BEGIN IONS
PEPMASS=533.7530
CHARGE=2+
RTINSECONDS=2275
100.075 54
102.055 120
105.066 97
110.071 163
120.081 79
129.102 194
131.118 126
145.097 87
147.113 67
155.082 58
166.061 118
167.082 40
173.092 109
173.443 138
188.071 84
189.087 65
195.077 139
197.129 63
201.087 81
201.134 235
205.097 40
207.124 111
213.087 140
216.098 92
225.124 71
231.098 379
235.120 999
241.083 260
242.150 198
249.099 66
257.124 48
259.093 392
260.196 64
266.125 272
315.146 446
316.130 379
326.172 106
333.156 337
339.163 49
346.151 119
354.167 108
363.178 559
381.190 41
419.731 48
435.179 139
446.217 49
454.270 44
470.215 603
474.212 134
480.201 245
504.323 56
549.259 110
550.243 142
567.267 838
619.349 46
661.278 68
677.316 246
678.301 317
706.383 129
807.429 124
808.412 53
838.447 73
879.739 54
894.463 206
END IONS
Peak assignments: 205.097 -> y1; 333.156 -> y2; 470.215 -> y3; 567.267 -> y4; 808.412 -> y6; 259.093 -> b2; 315.146 -> y2-H2O; 316.130 -> y2-NH3; 549.259 -> y4-H2O; 550.243 -> y4-NH3; 678.301 -> y5-NH3; 241.083 -> b2-H2O; 354.167 -> b3-H2O; 102.055 -> a1; 231.098 -> a2; 363.178 -> int QPH; 110.071 -> H immonium
Peptide candidates:
1) EEIQPHQW - 99%
Modified residues: none
Calculated monoisotopic mass: 1065.4880 Da
Precursor mass error: +3.3 ppm
Explained intensity: 47%
Cleavages seen: 5 of 7
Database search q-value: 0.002
Measured neutral mass: 1065.491 Da

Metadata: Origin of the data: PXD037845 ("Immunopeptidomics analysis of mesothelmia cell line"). Biological source: Homo sapiens. No enzymatic digestion preceded the measurement of these peptides. Acquisition instrument: Orbitrap Fusion.